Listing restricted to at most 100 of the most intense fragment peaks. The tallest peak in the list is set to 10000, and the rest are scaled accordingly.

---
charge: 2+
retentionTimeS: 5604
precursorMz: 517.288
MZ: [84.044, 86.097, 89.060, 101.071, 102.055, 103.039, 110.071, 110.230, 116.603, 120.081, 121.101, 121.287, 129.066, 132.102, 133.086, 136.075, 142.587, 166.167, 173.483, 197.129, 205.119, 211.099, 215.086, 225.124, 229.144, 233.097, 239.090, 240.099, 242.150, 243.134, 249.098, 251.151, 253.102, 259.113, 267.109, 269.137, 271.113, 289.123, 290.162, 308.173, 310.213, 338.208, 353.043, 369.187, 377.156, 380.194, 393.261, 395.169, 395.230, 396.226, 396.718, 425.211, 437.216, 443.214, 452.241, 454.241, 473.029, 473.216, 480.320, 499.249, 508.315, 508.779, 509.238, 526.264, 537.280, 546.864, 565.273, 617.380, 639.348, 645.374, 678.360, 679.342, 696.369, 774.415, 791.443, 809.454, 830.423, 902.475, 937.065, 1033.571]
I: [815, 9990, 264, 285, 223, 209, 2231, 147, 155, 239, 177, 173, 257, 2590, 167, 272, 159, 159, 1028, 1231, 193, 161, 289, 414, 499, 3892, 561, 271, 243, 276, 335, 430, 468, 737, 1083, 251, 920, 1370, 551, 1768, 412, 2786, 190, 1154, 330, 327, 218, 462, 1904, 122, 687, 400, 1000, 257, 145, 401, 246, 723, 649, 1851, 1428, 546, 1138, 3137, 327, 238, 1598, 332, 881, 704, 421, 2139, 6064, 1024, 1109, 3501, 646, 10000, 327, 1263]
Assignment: (pyro)-QLLGLHEQL (prob. 99%)
Mods: cyclisation to pyroglutamate on the N-terminus; Chemical formula: C47H76N12O14; Monoisotopic mass: 1032.5604 Da; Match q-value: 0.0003; Protein match: Sorting nexin-17 (SNX17, Q15036); Protein positions: 39-47; Precursor neutral mass: 1032.561 Da; Order taken from the database: Q1-L2
Explained peaks: a1 84.044, immonium L/I 86.097, immonium Q 101.071, immonium E 102.055, immonium H 110.071, y1 132.102, a2 197.129, b2 225.124, y2-H2O 242.150, y2-NH3 243.134, int HE-H2O 249.098, int LH 251.151, int HE 267.109, int GLH 308.173, a3 310.213, b3 338.208, int HEQ-H2O 377.156, int LHE 380.194, int HEQ 395.169, b4 395.230, y7-H2O(2+) 396.226, y7-NH3(2+) 396.718, int GLHE 437.216, a5 480.320, b5 508.315, precursor-NH3(2+) 508.779, y4-NH3 509.238, y4 526.264, a6 617.380, y5 639.348, b6 645.374, y6-H2O 678.360, y6-NH3 679.342, y6 696.369, b7 774.415, y7-H2O 791.443, y7 809.454, b8 902.475, precursor 1033.571

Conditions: In terms of species, the sample is from Homo sapiens. The sample: run type: fraction series; strain: SK-N-MC expressing HLA-A*02:01; material: cells; health: Ewing sarcoma; treatment: untreated; extract: HLA class I peptides (bb7.2 immunoprecipitation); fraction: 3. No protease step here; the peptides were measured undigested. Acquisition was done on Orbitrap Fusion.